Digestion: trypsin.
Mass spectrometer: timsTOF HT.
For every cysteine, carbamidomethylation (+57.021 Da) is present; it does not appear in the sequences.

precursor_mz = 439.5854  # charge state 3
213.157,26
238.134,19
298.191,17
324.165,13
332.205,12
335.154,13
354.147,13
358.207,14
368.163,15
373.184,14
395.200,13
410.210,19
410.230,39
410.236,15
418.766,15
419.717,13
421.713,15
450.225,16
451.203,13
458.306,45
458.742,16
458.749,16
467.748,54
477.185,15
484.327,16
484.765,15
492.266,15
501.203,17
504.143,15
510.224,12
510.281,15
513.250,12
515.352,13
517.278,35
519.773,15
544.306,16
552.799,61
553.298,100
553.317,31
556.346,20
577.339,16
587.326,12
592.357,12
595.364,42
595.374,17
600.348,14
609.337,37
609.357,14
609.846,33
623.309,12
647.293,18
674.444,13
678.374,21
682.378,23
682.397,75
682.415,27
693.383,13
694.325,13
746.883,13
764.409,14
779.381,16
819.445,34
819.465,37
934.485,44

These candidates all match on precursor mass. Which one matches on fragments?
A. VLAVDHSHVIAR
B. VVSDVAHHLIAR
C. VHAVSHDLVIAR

A, i.e. VLAVDHSHVIAR. b and y ion matches: 12 for A, 1 for B and 2 for C.

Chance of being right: 0.99
Peak assignments:
213.157 → b2
298.191 → y5^2
324.165 → int. SHV
410.230 → y7^2
458.306 → y4
458.742 → y8-18^2
467.748 → y8^2
477.185 → int. DHSH
517.278 → y9^2
552.799 → y10^2
595.364 → y5
609.337 → y11^2
682.397 → y6
819.465 → y7
934.485 → y8